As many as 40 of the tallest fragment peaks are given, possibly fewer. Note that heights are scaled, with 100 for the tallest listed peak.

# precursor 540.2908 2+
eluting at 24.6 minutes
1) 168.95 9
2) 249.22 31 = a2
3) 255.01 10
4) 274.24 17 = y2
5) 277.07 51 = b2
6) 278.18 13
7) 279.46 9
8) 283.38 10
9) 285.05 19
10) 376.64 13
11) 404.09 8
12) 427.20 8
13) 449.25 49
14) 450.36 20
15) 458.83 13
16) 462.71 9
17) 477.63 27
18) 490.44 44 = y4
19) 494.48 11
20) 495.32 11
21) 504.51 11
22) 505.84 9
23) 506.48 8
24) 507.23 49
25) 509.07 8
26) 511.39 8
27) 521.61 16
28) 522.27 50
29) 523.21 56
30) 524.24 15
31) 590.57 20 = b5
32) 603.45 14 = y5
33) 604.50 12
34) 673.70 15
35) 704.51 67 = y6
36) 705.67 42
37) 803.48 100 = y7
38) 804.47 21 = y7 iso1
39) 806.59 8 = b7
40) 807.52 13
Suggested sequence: FEVTLTDVR (prob. 0.99)
Elemental formula: C48H78N12O16
Monoisotopic mass: 1078.5659 Da
Error: +1.1 ppm
Bond coverage: 5 of 8
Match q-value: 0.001
Order not shown by the fragments: F1-E2, T6-D7, V8-R9

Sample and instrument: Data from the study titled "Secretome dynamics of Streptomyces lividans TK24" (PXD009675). The biological source of the sample is Streptomyces lividans TK24. Culture supernatant filtered, proteins precipitated with TCA/acetone; in-solution digestion (MM, MMCAS) or in-gel digestion (NB, Ph); peptides analysed on Orbitrap Q Exactive / LTQ Orbitrap Velos. Conditions of this sample: strain: TK24; material: culture supernatant (secretome); medium: minimal medium; time: late-log exponential phase; method: in-solution digestion. Digestion was done with trypsin. Ion dissociation was performed by CID. The fragment scans are low resolution (about ±0.5 m/z).